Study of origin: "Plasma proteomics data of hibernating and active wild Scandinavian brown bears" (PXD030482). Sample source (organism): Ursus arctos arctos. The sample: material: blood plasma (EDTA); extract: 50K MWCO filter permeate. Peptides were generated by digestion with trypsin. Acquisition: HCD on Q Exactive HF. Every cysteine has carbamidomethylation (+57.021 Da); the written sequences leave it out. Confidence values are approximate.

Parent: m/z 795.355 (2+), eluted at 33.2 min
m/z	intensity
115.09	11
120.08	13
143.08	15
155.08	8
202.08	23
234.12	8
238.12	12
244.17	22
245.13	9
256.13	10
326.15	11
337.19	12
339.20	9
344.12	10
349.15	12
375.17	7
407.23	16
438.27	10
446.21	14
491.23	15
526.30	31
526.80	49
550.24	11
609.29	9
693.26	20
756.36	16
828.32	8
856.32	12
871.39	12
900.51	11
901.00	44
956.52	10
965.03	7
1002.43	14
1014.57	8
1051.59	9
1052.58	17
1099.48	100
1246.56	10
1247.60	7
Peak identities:
  244.17 y2
  407.23 y3
  609.29 y5
  756.36 y6
  871.39 y7
  1002.43 y8
  1099.48 y9
  550.24 y9^2
  1246.56 y10
  143.08 b2
  491.23 b5
  326.15 b4-18
  115.09 a2
  202.08 int(SN)
  245.13 int(FP)
  349.15 int(SNF)
  446.21 int(SNFP)
  693.26 int(PMDFSD)
  120.08 imm F
Putative IDs:
  AASNFPMDFSDYPK: 99%
Modified residues: none
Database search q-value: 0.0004